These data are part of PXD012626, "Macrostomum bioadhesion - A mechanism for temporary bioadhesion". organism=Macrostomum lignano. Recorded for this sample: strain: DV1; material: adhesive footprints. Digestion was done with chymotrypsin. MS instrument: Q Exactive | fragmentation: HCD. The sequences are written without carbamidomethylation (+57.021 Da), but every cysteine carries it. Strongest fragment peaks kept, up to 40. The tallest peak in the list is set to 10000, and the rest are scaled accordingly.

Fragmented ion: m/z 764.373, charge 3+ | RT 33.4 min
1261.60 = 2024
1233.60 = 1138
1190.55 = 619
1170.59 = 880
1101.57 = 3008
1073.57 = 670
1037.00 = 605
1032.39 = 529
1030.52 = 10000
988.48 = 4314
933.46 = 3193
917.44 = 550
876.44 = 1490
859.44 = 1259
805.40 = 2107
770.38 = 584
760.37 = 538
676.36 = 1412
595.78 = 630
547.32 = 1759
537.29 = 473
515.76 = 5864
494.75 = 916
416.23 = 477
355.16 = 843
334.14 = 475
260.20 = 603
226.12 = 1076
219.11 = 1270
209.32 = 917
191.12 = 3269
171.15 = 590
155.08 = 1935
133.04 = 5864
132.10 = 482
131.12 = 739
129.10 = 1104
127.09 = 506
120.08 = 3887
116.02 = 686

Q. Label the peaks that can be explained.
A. 132.10 y1 +L | 547.32 y5 | 676.36 y6 +E | 805.40 y7 +E | 876.44 y8 +A | 933.46 y9 +G | 1030.52 y10 +P | 515.76 y10^2 | 1190.55 y11 +C | 595.78 y11^2 | 219.11 b2 +AF | 334.14 b3 +D | 760.37 b7 | 859.44 b8 +V | 988.48 b9 +E | 494.75 b9^2 | 1101.57 b10 +L | 1261.60 b11 +C | 1037.00 b19^2 | 191.12 a2 | 1073.57 a10 | 1233.60 a11 | 127.09 internal PG-CO | 155.08 internal PG | 226.12 internal PGA | 355.16 internal PGAE | 416.23 internal TRAS | 120.08 imm F | 133.04 imm C(cam)

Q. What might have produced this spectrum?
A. {"AFDNGRVVELCPGAEETRASL": "very high"}

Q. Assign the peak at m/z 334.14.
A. It is b3 at m/z 334.14: the first 3 residues (AFD), charge 1+.

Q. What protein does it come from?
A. Receptor protein-tyrosine kinase (A0A1I8GUD0), residues 1045 to 1065; number of other genes with the same peptide: 3.